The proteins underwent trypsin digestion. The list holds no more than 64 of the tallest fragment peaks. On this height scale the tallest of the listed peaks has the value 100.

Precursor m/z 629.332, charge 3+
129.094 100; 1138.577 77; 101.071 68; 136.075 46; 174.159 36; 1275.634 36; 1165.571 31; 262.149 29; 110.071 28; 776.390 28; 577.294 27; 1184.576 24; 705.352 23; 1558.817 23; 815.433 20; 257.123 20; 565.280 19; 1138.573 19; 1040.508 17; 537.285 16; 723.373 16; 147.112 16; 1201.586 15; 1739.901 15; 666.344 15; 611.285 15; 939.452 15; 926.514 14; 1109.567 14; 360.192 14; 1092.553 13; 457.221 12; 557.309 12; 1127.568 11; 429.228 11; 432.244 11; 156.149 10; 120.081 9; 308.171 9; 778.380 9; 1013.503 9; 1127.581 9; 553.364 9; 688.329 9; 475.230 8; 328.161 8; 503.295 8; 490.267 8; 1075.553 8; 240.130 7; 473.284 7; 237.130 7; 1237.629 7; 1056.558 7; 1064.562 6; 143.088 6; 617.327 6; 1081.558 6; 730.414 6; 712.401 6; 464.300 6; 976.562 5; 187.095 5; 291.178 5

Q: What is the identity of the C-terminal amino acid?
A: Residue: lysine (K).

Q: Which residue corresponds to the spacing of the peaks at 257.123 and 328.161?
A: Delta = 71.038; match: alanine (A) (residue mass 71.037).

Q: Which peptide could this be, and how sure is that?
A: GAQAIAVHPDFLYAAVDK - 99%

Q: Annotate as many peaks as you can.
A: a2 (101.07), immonium H (110.07), immonium F (120.08), immonium Y (136.08), y1 (147.11), b3 (257.12), internal-AVH (308.17), b4 (328.16), y4 (432.24), y6 (666.34), y13++ (723.37), y15++ (815.43), y10 (1138.58), y11 (1275.63), y14 (1558.82)

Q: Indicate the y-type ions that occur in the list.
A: y1, y4, y6, y10, y11, y13, y14 and y15.

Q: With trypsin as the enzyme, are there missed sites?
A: Missed sites: 0.

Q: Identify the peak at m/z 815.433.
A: The annotation at m/z 815.433 is y15++, which stands for the last 15 residues (AIAVHPDFLYAAVDK), charge 2+.